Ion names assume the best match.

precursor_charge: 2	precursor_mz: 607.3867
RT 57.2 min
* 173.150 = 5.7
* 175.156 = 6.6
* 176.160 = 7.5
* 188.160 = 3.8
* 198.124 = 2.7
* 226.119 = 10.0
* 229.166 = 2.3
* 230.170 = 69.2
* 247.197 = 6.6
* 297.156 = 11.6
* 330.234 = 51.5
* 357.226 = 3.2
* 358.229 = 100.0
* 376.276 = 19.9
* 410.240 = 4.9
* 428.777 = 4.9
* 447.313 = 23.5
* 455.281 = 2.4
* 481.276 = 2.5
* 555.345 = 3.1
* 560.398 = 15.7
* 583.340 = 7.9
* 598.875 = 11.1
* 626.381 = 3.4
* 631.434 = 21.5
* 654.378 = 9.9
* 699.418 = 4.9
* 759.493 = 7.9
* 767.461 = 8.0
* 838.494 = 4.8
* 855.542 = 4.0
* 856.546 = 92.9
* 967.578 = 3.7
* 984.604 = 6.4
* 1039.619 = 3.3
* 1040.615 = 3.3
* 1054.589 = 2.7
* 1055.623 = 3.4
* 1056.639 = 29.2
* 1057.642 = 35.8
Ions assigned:
376.276 y(1)
447.313 y(2)
560.398 y(3)
631.434 y(4)
759.493 y(5)
856.546 y(6)
428.777 y(6)++
358.229 b(1)
455.281 b(2)
583.340 b(3)
654.378 b(4)
767.461 b(5)
838.494 b(6)
330.234 a(1)
555.345 a(3)
626.381 a(4)
598.875 parent-NH3++
198.124 int PQ-CO
226.119 int PQ
297.156 int PQA
410.240 int PQAL
481.276 int PQALA
230.170 cleaved tag
Call: [TMT6plex]-QPQALAK[TMT6plex] (confidence 0.99)
PTMs: a TMT 6/10/11-plex tag on the N-terminus and a TMT 6/10/11-plex tag on K7; Molecular formula: C49[13C]8H98N12[15N]2O14; Precursor error: -0.6 ppm; Explained intensity: 79%; Neutral mass: 1212.759 Da; Stretches of unproven order: none

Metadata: Sample source (organism): Synechococcus elongatus PCC 7942 = FACHB-805. The proteins underwent trypsin digestion. Precursors were fragmented using HCD; instrument: Orbitrap Fusion Lumos.